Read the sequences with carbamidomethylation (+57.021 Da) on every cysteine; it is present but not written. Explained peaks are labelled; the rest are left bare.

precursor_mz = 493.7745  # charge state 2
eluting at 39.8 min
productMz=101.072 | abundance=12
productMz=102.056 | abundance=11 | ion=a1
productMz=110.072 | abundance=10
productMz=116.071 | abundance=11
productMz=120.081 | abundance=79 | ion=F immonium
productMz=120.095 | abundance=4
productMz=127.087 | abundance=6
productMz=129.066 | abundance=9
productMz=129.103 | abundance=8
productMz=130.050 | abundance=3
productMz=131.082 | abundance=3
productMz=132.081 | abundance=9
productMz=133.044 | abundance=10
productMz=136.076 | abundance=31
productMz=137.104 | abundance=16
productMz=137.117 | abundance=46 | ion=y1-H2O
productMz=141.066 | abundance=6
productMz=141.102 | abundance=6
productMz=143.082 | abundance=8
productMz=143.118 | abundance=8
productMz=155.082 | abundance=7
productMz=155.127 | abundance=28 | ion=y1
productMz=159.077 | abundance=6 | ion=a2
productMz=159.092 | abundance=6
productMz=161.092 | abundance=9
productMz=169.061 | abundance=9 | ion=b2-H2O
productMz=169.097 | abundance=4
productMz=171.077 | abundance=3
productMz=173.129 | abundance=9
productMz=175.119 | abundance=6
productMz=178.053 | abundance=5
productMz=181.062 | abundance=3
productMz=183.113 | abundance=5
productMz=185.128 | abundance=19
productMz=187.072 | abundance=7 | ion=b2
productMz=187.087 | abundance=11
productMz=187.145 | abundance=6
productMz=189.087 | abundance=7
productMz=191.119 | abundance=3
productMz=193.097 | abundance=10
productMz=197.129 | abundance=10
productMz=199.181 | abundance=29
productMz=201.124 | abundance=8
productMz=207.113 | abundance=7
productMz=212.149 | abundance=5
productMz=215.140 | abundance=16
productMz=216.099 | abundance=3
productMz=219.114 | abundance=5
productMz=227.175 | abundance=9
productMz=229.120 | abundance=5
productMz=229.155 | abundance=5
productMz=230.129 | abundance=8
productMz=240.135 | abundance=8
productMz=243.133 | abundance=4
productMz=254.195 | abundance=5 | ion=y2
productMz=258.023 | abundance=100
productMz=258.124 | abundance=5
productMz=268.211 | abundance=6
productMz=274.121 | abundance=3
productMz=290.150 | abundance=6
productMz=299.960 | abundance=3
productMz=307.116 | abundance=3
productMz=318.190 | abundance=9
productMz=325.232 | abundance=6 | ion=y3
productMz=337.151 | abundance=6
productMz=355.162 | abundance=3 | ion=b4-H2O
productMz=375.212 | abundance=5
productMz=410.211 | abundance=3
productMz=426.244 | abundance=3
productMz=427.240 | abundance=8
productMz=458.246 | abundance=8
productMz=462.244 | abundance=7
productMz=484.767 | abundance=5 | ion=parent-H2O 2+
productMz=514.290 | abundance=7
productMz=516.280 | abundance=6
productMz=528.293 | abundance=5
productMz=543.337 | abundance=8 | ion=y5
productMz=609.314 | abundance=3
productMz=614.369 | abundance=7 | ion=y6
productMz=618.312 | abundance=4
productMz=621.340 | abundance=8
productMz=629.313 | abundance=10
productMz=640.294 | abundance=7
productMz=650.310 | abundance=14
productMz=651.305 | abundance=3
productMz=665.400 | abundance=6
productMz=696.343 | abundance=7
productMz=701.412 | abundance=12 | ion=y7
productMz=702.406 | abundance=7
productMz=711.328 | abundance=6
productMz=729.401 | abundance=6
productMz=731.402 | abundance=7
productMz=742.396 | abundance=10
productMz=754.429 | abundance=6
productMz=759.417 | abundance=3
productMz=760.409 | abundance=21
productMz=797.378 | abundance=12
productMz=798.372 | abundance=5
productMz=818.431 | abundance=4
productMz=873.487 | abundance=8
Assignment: EGVSAAFAVK[+8.0142] (0.90)
Error: +2.1 ppm
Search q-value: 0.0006
Neutral mass: 985.534 Da

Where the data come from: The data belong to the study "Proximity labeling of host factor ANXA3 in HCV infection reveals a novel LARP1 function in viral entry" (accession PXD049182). Sample conditions: organism: Homo sapiens; hepatitis C virus; strain: Huh7.5; material: cell lysate streptavidin pull-down; extract: biotinylated proteins, streptavidin enrichment, in-gel trypsin digest. The proteins were cleaved with trypsin. The spectra come from Q Exactive, and fragmentation was by HCD.